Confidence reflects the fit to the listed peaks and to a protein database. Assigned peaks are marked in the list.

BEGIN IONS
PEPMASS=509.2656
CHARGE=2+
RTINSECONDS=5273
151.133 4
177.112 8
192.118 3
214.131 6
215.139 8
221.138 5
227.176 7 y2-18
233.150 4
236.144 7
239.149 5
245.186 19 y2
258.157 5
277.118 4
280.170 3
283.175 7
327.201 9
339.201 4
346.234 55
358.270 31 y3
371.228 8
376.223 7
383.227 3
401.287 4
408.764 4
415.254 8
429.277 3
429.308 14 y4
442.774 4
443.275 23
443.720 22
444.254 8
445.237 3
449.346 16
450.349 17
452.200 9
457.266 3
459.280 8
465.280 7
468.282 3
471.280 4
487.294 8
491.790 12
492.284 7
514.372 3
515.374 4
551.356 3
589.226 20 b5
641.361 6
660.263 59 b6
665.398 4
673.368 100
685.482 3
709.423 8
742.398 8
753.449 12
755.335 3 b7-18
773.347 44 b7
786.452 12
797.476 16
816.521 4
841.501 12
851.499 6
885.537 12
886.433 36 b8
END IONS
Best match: SWEDAAILL
Est. probability: 90%
Competing matches: GAAMEEALIL, probability 5%
More than one peptide fits the precursor and some of the fragments.
Calculated mass: 1016.5179 Da; Precursor mass error: -1.2 ppm; Intensity explained: 30%; Source protein: Cytokine receptor common subunit beta (CSF2RB, P32927); Protein's organism: Homo sapiens

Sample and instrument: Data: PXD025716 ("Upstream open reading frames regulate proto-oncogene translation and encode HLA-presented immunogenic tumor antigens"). Sample origin: Homo sapiens. Sample details: material: CD34-enriched hematopoietic progenitor cells from mobilized blood; clinical group: benign (no hematological malignancy); extract: HLA class I peptides (W6/32 immunoaffinity); method: nano-LC-MS/MS, Orbitrap Fusion Lumos, CID, positive. There was no protease digestion in this experiment. Note that fragmentation was by CID.